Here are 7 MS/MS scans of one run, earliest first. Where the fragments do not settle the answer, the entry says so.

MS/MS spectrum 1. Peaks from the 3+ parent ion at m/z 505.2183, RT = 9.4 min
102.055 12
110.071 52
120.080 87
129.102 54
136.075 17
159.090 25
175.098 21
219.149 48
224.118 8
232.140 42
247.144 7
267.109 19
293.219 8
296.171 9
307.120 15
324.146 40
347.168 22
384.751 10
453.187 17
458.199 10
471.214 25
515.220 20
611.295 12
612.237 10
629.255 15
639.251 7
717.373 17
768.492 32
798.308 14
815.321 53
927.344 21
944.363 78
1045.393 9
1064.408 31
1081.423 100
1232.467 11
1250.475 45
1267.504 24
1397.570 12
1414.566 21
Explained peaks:
232.140: y2
347.168: y3
458.199: y4
515.220: y5
629.255: y6
815.321: y8
944.363: y9
1081.423: y10
1267.504: y11
1414.566: y12
247.144: b2
612.237: y6-NH3
798.308: y8-NH3
927.344: y9-NH3
1064.408: y10-NH3
1250.475: y11-NH3
1397.570: y12-NH3
219.149: a2
267.109: internal HE
324.146: internal WH
453.187: internal WHE
471.214: internal FWH
102.055: imm(E)
110.071: imm(H)
120.080: imm(F)
159.090: imm(W)
Plausible peptides:
1. VFWHEGENGE(-18.01)DGR (0.80)
2. VFWHEGENGED(-18.01)GR (0.10)
Localization is not certain.

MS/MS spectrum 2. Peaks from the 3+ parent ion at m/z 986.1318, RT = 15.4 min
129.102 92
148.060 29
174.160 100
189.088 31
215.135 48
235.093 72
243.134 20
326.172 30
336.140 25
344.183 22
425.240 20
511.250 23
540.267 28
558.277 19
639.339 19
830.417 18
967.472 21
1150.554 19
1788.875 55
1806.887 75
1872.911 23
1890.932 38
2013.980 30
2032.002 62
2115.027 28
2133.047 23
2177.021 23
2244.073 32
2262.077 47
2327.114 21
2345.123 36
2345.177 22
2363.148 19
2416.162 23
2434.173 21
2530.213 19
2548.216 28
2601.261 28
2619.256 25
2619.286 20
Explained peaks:
148.060: y1
235.093: y2
336.140: y3
243.134: b2
344.183: b3
558.277: b5
1806.887: b17
2032.002: b19
2133.047: b20
2262.077: b21
2363.148: b22
2434.173: b23
2548.216: b24
2619.256: b25
326.172: b3-H2O
425.240: b4-H2O
540.267: b5-H2O
639.339: b6-H2O
830.417: b16-H2O 2+
1788.875: b17-H2O
2013.980: b19-H2O
2115.027: b20-H2O
2244.073: b21-H2O
2345.123: b22-H2O
2416.162: b23-H2O
2530.213: b24-H2O
2601.261: b25-H2O
189.088: internal TS
Plausible peptides:
1. ELTVDVAANKPAHTETEPQTETANATSE at M+2 (0.55)
2. ELTVDVAANKPAHTETEPQTETAN(+0.98)ATSE at M+1 (0.30)
The extra dalton could be deamidation or an isotope peak.

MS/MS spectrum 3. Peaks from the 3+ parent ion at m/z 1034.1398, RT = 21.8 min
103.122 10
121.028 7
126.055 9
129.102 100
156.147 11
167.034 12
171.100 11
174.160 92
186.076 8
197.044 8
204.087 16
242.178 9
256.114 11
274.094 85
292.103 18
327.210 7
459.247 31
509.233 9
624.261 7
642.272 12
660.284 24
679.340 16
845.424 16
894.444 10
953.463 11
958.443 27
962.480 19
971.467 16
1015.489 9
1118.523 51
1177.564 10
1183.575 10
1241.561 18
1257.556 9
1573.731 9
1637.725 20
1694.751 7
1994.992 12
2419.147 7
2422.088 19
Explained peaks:
958.443: y10
1241.561: y13
1637.725: y17
1694.751: y18
2422.088: y25
679.340: b8
Plausible peptides:
1. GLP(+15.99)GPP(+15.99)GAP(+15.99)GPQGFQGPP(+15.99)GEPGEP(+15.99)GASGP(+15.99)MGPR (0.25)
2. GLP(+15.99)GP(+15.99)PGAP(+15.99)GPQGFQGPP(+15.99)GEPGEP(+15.99)GASGPM(+15.99)GPR (0.05)
3. something else (0.70)
Localization is not certain.

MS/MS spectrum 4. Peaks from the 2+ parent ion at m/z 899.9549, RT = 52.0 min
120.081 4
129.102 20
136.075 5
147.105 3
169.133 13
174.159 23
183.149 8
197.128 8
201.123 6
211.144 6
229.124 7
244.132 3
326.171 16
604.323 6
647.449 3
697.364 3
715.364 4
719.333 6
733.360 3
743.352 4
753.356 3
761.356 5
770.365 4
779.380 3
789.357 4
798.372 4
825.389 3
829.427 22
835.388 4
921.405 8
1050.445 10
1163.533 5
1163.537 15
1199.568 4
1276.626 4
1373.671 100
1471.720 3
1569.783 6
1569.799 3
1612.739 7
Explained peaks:
604.323: y4
921.405: y7
1050.445: y8
1163.533: y9
1276.626: y10
1373.671: y11
1569.783: y13
326.171: b3
201.123: a2
169.133: internal PV-CO
183.149: internal LP-CO
197.128: internal PV
211.144: internal LP
Plausible peptides:
1. DLPVPILESDDKWDR at M+1 (0.99)
Formula: C80H124N20O27 | Matched intensity: 54%

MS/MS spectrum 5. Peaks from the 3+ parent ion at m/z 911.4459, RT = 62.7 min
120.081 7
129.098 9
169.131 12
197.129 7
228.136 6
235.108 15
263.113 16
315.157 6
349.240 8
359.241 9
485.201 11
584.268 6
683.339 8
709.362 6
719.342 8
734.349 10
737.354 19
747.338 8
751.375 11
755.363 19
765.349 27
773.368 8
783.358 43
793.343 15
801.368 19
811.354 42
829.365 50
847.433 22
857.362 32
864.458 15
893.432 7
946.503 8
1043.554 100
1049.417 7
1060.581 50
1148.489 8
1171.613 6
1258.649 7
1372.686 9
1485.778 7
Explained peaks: nothing assigned
Plausible peptides: no reliable match

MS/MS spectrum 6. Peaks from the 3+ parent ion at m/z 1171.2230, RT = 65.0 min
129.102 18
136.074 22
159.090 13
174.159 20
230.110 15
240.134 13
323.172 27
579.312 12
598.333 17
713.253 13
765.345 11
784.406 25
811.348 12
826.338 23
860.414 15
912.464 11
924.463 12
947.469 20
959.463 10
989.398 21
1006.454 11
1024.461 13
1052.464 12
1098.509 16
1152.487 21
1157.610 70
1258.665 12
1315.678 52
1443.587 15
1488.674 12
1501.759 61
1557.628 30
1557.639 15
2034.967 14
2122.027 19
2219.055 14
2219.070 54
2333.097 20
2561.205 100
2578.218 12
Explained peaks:
598.333: y6
784.406: y7
947.469: y8
1157.610: y10
579.312: y10 2+
1258.665: y11
1315.678: y12
1501.759: y13
713.253: b5
826.338: b6
989.398: b7
1443.587: b10
1557.628: b11
129.102: y1-H2O
240.134: internal PAA
136.074: imm(Y)
159.090: imm(W)
Plausible peptides:
1. EEDW(+15.99)HLYYQYNPAATIWGTPLYWGHAVSK (0.30)
2. EEDWH(+15.99)LYYQYNPAATIWGTPLYWGHAVSK (0.10)
3. something else (0.60)
Localization is not certain.

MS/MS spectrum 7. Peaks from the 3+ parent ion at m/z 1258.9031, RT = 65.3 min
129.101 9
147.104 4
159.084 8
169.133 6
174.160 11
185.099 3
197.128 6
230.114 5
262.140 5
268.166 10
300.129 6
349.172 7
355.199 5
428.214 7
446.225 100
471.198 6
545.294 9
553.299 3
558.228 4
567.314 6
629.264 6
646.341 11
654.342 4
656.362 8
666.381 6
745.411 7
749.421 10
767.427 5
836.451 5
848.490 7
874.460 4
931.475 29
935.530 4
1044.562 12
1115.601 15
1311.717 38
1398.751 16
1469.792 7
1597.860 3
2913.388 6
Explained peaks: nothing assigned
Plausible peptides: unidentified

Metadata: The digestion used trypsin.